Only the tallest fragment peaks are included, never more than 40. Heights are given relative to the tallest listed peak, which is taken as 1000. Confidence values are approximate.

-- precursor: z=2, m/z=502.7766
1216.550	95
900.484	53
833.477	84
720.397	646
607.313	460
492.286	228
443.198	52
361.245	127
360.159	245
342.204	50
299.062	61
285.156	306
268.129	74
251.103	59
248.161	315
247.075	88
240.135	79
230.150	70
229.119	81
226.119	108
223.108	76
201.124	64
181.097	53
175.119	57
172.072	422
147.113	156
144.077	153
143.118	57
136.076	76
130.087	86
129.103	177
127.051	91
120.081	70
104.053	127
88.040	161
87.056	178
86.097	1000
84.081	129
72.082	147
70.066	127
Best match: NGLIDMLTK (99%)
Mods: none | Monoisotopic mass: 1003.5372 Da | Intensity explained: 81% | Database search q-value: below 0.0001 | Order not fixed by the main ion series: N1-G2
Peak annotations:
| m/z | ion |
|---|---|
| 86.097 | immonium L/I |
| 720.397 | y6 |
| 607.313 | y5 |
| 172.072 | b2 |
| 248.161 | y2 |
| 285.156 | b3 |
| 360.159 | IDM internal |
| 492.286 | y4 |
| 87.056 | a1 |
| 129.103 | y1-H2O |
| 88.040 | immonium D |
| 147.113 | y1 |
| 144.077 | a2 |
| 84.081 | immonium K-NH3 |
| 361.245 | y3 |
| 104.053 | immonium M |
| 247.075 | DM internal |
| 130.087 | y1-NH3 |
| 833.477 | y7 |
| 229.119 | ID internal |
| 268.129 | b3-NH3 |
| 230.150 | y2-H2O |
| 201.124 | ID-CO internal |
| 342.204 | LID internal |

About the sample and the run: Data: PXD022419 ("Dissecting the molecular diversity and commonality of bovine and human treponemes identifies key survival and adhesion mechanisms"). Recorded for this sample: organism: Treponema phagedenis; material: cell pellet. Proteins were cut into peptides with trypsin. These spectra were measured on Q Exactive.